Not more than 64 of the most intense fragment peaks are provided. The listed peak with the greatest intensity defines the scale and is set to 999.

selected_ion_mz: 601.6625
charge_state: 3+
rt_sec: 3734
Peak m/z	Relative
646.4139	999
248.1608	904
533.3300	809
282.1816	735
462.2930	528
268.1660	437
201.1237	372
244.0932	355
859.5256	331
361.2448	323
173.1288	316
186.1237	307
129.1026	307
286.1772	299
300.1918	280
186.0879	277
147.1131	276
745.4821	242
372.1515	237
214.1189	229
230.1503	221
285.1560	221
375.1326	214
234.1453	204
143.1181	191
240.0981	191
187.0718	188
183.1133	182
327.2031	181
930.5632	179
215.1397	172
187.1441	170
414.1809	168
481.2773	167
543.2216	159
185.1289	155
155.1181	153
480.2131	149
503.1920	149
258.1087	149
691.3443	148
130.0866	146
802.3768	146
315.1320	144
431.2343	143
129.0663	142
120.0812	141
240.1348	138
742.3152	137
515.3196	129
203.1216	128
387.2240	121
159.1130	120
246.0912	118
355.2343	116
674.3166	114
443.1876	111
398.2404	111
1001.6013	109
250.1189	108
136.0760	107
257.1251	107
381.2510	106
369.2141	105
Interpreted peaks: 129.1026 is y1-H2O; 130.0866 is y1-NH3; 147.1131 is y1; 173.1288 is a2; 183.1133 is b2-H2O; 185.1289 is internal LA; 186.0879 is internal AN; 186.1237 is internal NV-CO; 187.0718 is internal GE; 187.1441 is internal TI-CO; 201.1237 is b2; 214.1189 is internal NV; 215.1397 is internal TI; 230.1503 is y2-H2O; 240.0981 is internal EQ-H2O; 244.0932 is internal GGE; 246.0912 is internal MGG; 248.1608 is y2; 257.1251 is internal AAN; 258.1087 is internal EQ; 268.1660 is internal LAT-H2O; 282.1816 is b3-H2O; 285.1560 is internal ANV; 286.1772 is internal LAT; 300.1918 is b3; 315.1320 is internal GEQ; 327.2031 is internal NVL; 361.2448 is y3; 372.1515 is internal GGEQ; 375.1326 is internal MGGE; 387.2240 is internal ATIT; 398.2404 is internal ANVL; 431.2343 is b4; 462.2930 is y4; 515.3196 is y5-H2O; 533.3300 is y5; 646.4139 is y6; 674.3166 is b7; 745.4821 is y7; 802.3768 is b8; 859.5256 is y8; 930.5632 is y9; 1001.6013 is y10
Suggested sequence: ISVMGGEQAANVLATITK
ID confidence: 99%
PTMs: none
Formula: C77H135N21O26S
Calculated mass: 1801.9608 Da
Precursor mass error: +2.7 ppm
Share of listed intensity explained: 81%
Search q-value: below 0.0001
From protein: Methylcrotonoyl-CoA carboxylase beta chain, mitochondrial (MCCC2, Q9HCC0)
Position in protein: 470-487
Taxon: Homo sapiens
Precursor neutral mass: 1801.966 Da
Order not fixed by the main ion series: I1-S2, G5-E7

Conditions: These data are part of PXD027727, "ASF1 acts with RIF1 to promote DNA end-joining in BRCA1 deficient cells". Organism: Homo sapiens. Peptides were generated by digestion with trypsin. Instrument: Q Exactive HF (fragmentation by HCD).